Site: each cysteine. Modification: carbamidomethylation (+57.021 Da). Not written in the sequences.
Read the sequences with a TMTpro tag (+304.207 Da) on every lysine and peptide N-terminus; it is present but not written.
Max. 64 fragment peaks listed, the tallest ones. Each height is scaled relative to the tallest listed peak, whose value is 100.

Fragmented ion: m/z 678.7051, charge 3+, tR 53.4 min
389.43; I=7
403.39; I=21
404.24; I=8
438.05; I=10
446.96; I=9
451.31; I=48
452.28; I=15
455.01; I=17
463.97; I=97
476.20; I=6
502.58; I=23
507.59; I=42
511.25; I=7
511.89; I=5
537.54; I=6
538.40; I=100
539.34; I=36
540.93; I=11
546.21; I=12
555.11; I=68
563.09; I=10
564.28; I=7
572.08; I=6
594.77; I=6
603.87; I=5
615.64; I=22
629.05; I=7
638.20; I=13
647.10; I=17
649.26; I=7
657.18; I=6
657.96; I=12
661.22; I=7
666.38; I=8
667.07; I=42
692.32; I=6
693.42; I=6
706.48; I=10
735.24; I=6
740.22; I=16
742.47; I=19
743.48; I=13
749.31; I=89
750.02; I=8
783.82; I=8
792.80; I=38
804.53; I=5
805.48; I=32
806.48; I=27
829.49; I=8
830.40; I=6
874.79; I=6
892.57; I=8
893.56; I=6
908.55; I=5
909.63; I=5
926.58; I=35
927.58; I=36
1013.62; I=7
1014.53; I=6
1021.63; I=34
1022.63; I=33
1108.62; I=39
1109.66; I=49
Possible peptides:
1) VTSGGVSESPSGFSK | 99%
Molecular formula: C76[13C]14H146N18[15N]4O30; Theoretical neutral mass: 2033.0926 Da; Mass error: +0.4 ppm; Share of listed intensity explained: 65%; Protein's organism: Homo sapiens; Precursor neutral mass: 2033.093 Da; Order not fixed by the main ion series: V1-G5, G12-F13
Fragment ions: 403.39 -> b6(2+), 446.96 -> b7(2+), 451.31 -> y1, 452.28 -> y1 M+1, 463.97 -> y6(2+), 502.58 -> b8-H2O(2+), 507.59 -> y7(2+), 511.25 -> b8(2+), 538.40 -> y2, 539.34 -> y2 M+1, 555.11 -> b9(2+), 572.08 -> y8(2+), 615.64 -> y9(2+), 647.10 -> b11(2+), 666.38 -> b12-H2O(2+), 706.48 -> b5, 742.47 -> y4, 749.31 -> b13(2+), 792.80 -> b14(2+), 805.48 -> b6, 829.49 -> y5, 892.57 -> b7, 908.55 -> y6-H2O, 926.58 -> y6, 1013.62 -> y7, 1021.63 -> b8, 1108.62 -> b9

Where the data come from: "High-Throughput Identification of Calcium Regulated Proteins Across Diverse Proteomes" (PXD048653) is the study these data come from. The sample is from Homo sapiens. Experimental condition: strain: HEK293T; material: cell lysate, soluble fraction after heating; treatment: thermal gradient 42-62 °C (PISA); fraction: 3. The digesting enzyme was trypsin. The peptide ions were fragmented by CID; the mass spectrometer was Orbitrap Eclipse. Fragment tolerance: 0.5 m/z.